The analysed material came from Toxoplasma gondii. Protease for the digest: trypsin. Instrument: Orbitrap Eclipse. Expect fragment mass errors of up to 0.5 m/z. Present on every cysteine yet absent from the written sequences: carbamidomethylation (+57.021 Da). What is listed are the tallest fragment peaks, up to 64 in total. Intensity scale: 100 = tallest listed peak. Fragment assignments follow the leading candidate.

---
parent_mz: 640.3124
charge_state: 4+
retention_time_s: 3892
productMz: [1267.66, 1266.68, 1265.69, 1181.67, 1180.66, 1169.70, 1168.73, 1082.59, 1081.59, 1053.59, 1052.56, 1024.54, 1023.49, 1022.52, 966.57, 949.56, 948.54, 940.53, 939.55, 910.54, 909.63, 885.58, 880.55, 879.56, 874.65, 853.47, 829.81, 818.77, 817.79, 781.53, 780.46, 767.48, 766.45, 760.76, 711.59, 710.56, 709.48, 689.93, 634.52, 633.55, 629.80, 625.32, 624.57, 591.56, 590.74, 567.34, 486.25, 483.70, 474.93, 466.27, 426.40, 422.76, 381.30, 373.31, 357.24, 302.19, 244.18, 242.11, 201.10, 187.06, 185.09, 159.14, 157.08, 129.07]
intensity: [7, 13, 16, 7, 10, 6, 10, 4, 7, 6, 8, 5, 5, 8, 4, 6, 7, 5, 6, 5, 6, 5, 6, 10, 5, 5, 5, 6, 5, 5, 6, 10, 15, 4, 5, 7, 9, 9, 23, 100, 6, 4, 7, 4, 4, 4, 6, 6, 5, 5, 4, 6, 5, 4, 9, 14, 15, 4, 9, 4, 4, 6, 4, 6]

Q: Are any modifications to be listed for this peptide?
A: Nope.

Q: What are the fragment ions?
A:
244.18	y2
381.30	y3
567.34	y4
709.48	y6
780.46	y7
909.63	y8
1081.59	y10
1168.73	y11
1265.69	y12
633.55	y12++
689.93	y13++
129.07	b2
242.11	b3
766.45	b8
879.56	b9
966.57	b10
1180.66	b12
948.54	b10-H2O
159.14	imm W
767.48	b8 M+1
880.55	b9 M+1
1082.59	y10 M+1
1169.70	y11 M+1
1181.67	b12 M+1
1266.68	y12 M+1

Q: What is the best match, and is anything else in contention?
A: GALGDHSQISVDIPSGDEAAAWHPK - 99%

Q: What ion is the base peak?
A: The ion at m/z 633.55 is y12++, corresponding to the last 12 residues (PSGDEAAAWHPK), charge 2+.

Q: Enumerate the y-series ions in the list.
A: y2, y3, y4, y6, y7, y8, y10, y11, y12 and y13.